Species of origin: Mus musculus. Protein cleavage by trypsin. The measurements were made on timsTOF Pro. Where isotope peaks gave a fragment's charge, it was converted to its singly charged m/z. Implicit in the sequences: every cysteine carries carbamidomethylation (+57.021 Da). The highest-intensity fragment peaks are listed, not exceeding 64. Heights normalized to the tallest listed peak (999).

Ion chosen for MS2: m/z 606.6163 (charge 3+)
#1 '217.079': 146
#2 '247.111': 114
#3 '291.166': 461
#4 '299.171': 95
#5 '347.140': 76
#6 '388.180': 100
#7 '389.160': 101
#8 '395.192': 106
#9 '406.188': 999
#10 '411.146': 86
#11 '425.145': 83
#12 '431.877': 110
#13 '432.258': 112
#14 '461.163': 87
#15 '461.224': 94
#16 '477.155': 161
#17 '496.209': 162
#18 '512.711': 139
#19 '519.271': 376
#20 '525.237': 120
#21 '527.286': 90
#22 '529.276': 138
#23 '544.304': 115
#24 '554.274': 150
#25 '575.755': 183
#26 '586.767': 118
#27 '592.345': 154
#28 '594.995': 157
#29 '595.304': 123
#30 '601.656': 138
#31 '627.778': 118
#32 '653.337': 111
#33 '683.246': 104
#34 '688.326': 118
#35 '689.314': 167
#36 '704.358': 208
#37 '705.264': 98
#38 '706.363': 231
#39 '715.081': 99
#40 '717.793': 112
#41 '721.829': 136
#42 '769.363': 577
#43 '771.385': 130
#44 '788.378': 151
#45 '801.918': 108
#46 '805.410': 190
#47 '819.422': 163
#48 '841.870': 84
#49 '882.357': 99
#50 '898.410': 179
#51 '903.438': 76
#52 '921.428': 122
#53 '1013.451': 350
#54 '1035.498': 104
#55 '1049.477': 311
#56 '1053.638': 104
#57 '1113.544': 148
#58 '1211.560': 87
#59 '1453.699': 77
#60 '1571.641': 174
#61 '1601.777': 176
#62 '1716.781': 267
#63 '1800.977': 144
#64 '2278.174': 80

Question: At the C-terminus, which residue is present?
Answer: Lysine [K].

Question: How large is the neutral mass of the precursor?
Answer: Take the m/z, subtract 1.00728, multiply what remains by 3, and you get 1816.827 Da.

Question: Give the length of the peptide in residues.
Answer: It has 16 residues.

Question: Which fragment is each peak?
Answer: 291.166 y3 +SGK, 406.188 y4 +N[+0.9840], 519.271 y5 +L, 769.363 y7 +YS, 898.410 y8 +E, 1013.451 y9 +D, 1211.560 y11 +VV, 1601.777 y14 +FDK, 1716.781 y15 +D, 217.079 b2 +TD, 805.410 b7, 1049.477 b9 +DE, 525.237 b9^2, 388.180 y4-18, 389.160 y4-17, 461.163 b4-18, 688.326 b6-18, 689.314 b6-17, 788.378 b7-17

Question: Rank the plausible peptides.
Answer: TDFDKVVDEYSLN[+0.9840]SGK
Chance of being right: 0.98

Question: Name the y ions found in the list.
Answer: y3, y4, y5, y7, y8, y9, y11, y14 and y15.

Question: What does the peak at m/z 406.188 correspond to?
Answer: The signal at m/z 406.188 corresponds to y4, namely the last 4 residues (NSGK), charge 1+.

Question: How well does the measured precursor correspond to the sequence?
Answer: Using the theoretical m/z of 606.6195, one obtains an error of -5.3 ppm.